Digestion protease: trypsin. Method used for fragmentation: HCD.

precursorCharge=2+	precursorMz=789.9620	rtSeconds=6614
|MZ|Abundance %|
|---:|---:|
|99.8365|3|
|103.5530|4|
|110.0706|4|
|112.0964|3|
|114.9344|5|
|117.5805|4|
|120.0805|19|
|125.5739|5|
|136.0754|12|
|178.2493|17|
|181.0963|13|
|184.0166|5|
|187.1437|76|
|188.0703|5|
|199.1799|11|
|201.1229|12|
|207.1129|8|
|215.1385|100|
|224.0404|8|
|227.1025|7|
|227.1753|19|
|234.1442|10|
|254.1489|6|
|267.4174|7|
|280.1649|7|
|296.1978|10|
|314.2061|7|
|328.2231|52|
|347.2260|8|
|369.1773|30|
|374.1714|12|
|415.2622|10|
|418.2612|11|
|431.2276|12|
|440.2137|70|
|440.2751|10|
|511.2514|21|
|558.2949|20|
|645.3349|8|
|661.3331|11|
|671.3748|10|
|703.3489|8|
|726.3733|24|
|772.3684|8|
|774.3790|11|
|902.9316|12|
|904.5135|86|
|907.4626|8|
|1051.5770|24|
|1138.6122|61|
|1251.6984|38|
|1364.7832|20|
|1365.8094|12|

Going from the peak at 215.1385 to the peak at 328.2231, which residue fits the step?
The peaks are 113.0846 apart, matching leucine or isoleucine (L/I) with residue mass 113.0841.

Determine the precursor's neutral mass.
Take the m/z, subtract 1.00728, multiply what remains by 2, and you get 1577.909 Da.

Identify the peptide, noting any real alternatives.
TIILSFPFELAISK
Estimated confidence: 0.99

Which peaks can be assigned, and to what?
| m/z | ion |
|---|---|
| 120.0805 | imm. F |
| 187.1437 | a2 |
| 199.1799 | internal II-CO |
| 201.1229 | internal LS |
| 215.1385 | b2 |
| 227.1753 | internal II |
| 234.1442 | y2 |
| 296.1978 | internal ILS-H2O |
| 314.2061 | internal ILS |
| 328.2231 | b3 |
| 347.2260 | y3 |
| 374.1714 | internal PFE |
| 418.2612 | y4 |
| 558.2949 | internal PFELA |
| 671.3748 | internal PFELAI |
| 904.5135 | y8 |
| 1051.5770 | y9 |
| 1138.6122 | y10 |
| 1251.6984 | y11 |
| 1364.7832 | y12 |

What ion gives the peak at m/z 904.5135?
The peak at m/z 904.5135 belongs to y8, i.e. the last 8 residues (PFELAISK), charge 1+.

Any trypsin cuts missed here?
No, none.

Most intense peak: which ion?
The peak at m/z 215.1385 is the ion b2, which here means the first 2 residues (TI), charge 1+.